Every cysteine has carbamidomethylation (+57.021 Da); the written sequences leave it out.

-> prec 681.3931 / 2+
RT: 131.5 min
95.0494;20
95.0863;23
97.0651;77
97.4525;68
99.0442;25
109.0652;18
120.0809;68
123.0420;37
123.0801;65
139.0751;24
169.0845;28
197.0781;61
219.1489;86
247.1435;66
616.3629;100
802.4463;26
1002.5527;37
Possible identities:
* VFLSIWPTGLTK - very likely
Mods: none | Molecular formula: C67H104N14O16 | Monoisotopic mass: 1360.7755 Da | Precursor mass error: -2.8 ppm | Explained intensity: 46% | Bond coverage: 4 of 11 | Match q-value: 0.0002 | From protein: FAD-binding PCMH-type domain-containing protein (CHLRE_11g476600v5, A0A2K3D8D7) | Location: 259-270 | Order taken from the database: V1-F2, S4-I5, P7-K12
Fragment assignments:
95.0494;20 <?>
95.0863;23 <?>
97.0651;77 <?>
97.4525;68 <?>
99.0442;25 <?>
109.0652;18 <?>
120.0809;68 <Imm-F>
123.0420;37 <?>
123.0801;65 <?>
139.0751;24 <?>
169.0845;28 <?>
197.0781;61 <?>
219.1489;86 <a2>
247.1435;66 <b2>
616.3629;100 <y6>
802.4463;26 <y7>
1002.5527;37 <y9>

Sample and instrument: Species sampled: Chlamydomonas reinhardtii. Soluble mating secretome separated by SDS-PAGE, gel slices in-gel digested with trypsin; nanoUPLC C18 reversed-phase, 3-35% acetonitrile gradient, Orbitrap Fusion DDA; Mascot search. Recorded for this sample: material: soluble secretome of mating gametes; extract: SDS-PAGE gel slice, tryptic digest. Digestion: trypsin. Recorded on Orbitrap Fusion.